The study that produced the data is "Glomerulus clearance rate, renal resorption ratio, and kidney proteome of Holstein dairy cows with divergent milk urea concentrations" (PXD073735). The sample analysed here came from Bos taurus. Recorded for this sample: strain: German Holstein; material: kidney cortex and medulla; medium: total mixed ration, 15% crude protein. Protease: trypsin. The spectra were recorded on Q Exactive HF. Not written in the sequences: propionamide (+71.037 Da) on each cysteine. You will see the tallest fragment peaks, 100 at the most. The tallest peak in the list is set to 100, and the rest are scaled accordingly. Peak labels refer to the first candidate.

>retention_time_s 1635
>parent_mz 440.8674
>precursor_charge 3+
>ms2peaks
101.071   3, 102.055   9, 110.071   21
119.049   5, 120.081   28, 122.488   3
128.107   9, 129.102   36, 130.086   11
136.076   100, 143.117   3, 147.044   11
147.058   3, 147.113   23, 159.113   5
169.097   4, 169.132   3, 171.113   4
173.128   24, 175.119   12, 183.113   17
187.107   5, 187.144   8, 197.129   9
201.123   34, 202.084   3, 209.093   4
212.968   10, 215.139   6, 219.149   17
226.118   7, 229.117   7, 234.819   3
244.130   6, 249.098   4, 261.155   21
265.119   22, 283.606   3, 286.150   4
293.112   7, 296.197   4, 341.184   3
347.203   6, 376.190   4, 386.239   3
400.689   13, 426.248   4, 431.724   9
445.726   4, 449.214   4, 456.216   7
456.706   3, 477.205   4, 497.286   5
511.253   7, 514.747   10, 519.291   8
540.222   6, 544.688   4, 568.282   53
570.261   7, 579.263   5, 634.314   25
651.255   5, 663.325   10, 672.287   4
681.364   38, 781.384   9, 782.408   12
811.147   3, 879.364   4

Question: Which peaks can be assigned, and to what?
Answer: 147.11 y1+ | 261.16 y2+ | 400.69 y6++ | 514.75 y8++ | 579.26 y9++ | 293.11 b2+ | 129.10 y1-H2O+ | 130.09 y1-NH3+ | 244.13 y2-NH3+ | 570.26 y9-H2O++ | 265.12 a2+ | 540.22 int. VEHC | 102.06 E immonium | 110.07 H immonium | 136.08 Y immonium

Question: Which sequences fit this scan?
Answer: YEVEHCLDNK [secure]

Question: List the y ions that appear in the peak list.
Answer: y1, y2, y6, y8 and y9.

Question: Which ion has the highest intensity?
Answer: m/z 136.076 represents Y immonium, namely the immonium ion of tyrosine.